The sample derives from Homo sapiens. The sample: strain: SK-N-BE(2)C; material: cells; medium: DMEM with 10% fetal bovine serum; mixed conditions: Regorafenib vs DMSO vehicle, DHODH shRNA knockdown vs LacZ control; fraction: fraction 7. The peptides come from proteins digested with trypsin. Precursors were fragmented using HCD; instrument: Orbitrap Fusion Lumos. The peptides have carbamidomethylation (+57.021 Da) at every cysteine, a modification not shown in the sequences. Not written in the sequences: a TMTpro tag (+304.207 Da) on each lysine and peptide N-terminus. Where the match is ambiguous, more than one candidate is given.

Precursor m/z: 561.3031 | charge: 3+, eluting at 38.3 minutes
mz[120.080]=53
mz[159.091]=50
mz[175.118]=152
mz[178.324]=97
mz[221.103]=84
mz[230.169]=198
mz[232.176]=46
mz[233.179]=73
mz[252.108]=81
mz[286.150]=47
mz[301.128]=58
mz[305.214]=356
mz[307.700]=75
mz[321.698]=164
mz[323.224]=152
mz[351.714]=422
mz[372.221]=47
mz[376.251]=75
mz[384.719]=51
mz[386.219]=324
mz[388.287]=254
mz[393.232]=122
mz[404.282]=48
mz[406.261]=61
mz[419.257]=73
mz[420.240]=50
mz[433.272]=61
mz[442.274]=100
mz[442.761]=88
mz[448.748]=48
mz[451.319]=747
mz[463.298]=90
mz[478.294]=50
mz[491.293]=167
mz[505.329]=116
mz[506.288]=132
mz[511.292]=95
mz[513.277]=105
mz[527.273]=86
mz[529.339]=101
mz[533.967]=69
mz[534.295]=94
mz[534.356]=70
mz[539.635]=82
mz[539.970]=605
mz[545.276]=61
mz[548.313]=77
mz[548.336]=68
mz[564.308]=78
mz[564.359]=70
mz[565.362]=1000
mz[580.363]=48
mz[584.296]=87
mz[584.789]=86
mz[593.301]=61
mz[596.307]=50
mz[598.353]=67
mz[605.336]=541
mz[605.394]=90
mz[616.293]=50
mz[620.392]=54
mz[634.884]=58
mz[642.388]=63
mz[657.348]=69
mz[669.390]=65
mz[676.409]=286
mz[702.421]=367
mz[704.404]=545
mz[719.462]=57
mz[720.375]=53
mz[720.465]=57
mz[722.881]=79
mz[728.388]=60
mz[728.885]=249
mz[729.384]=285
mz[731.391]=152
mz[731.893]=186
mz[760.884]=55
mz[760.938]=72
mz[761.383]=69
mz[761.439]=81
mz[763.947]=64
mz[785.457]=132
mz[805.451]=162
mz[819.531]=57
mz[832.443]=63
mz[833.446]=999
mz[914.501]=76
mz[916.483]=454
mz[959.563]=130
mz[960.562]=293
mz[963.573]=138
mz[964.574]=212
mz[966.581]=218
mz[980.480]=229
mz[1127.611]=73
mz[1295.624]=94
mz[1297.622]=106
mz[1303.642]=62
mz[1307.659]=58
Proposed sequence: WGGVEM[Oxidation]HNK (0.99)
Calculated mass: 1680.8903 Da | Precursor error: -1.7 ppm | Intensity explained: 50% | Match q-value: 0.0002 | Protein: Hexokinase-2 (HK2, P52789) | Protein's organism: Homo sapiens | Measured neutral mass: 1680.887 Da | Residues whose order the peaks leave open: none
Ions assigned:
159.091	immonium W
305.214	whole tag
351.714	y3^2+
451.319	y1
463.298	a1
491.293	b1
539.970	parent-CH4SO^3+
548.313	b2
548.336	y2-NH3
564.308	y8-CH4SO^2+
565.362	y2
596.307	y8^2+
605.336	b3
616.293	b8^2+
676.409	a4
702.421	y3
704.404	b4
785.457	y4-CH4SO
805.451	a5
833.446	b5
914.501	y5-CH4SO
916.483	b6-CH4SO
980.480	b6
1127.611	y8-CH4SO